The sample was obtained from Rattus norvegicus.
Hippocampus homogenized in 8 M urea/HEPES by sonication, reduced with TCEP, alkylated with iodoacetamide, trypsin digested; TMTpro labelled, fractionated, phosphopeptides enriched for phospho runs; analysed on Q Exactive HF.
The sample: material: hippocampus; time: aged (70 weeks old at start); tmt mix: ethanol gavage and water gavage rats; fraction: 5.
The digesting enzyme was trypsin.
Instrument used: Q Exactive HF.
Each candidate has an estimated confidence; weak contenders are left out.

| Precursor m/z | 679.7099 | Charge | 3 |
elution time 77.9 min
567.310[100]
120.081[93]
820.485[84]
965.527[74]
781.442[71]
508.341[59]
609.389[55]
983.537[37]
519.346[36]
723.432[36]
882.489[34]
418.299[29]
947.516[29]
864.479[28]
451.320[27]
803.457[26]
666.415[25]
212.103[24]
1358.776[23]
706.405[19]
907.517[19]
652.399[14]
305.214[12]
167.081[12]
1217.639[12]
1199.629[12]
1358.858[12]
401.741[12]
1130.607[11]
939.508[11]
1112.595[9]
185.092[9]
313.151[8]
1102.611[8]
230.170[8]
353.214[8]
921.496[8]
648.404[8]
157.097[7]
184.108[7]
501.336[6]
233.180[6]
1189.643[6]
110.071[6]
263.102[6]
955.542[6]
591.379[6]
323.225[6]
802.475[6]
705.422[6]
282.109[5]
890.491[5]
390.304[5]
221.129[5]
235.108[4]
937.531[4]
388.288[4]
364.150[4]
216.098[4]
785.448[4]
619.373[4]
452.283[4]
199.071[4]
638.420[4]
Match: [TMTpro]-LTFDTTFSPNTGK[TMTpro] (99%)
Modified residues: a TMTpro tag on the N-terminus and a TMTpro tag on K13; Monoisotopic mass: 2036.1076 Da; Error: +0.2 ppm; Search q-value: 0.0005; Protein: Non-selective voltage-gated ion channel VDAC2 (Vdac2, P81155); Position in protein: 109-121; Measured neutral mass: 2036.108 Da; Residues whose order the peaks leave open: none
Interpreted peaks:
567.310[100] [?]
120.081[93] [imm(F)]
820.485[84] [y(5)]
965.527[74] [b(6)-H2O]
781.442[71] [b(4)]
508.341[59] [y(2)]
609.389[55] [y(3)]
983.537[37] [b(6)]
519.346[36] [b(2)]
723.432[36] [y(4)]
882.489[34] [b(5)]
418.299[29] [b(1)]
947.516[29] [?]
864.479[28] [b(5)-H2O]
451.320[27] [y(1)]
803.457[26] [y(5)-NH3]
666.415[25] [b(3)]
212.103[24] [int PN]
1358.776[23] [?]
706.405[19] [y(4)-NH3]
907.517[19] [y(6)]
652.399[14] [?]
305.214[12] [tag ion]
167.081[12] [int SP-H2O]
1217.639[12] [b(8)]
1199.629[12] [b(8)-H2O]
1358.858[12] [?]
401.741[12] [y(5)-H2O^2+]
1130.607[11] [b(7)]
939.508[11] [?]
1112.595[9] [b(7)-H2O]
185.092[9] [int SP]
313.151[8] [int PNT]
1102.611[8] [a(7)]
230.170[8] [?]
353.214[8] [y(4)-H2O^2+]
921.496[8] [?]
648.404[8] [b(3)-H2O]
157.097[7] [int SP-CO]
184.108[7] [int PN-CO]
501.336[6] [b(2)-H2O]
233.180[6] [?]
1189.643[6] [a(8)]
110.071[6] [?]
263.102[6] [int FD]
955.542[6] [a(6)]
591.379[6] [y(3)-H2O]
323.225[6] [?]
802.475[6] [y(5)-H2O]
705.422[6] [y(4)-H2O]
282.109[5] [?]
890.491[5] [y(6)-NH3]
390.304[5] [a(1)]
221.129[5] [?]
235.108[4] [int FS]
937.531[4] [?]
388.288[4] [?]
364.150[4] [int TFD]
216.098[4] [int NT]
785.448[4] [?]
619.373[4] [?]
452.283[4] [?]
199.071[4] [?]
638.420[4] [a(3)]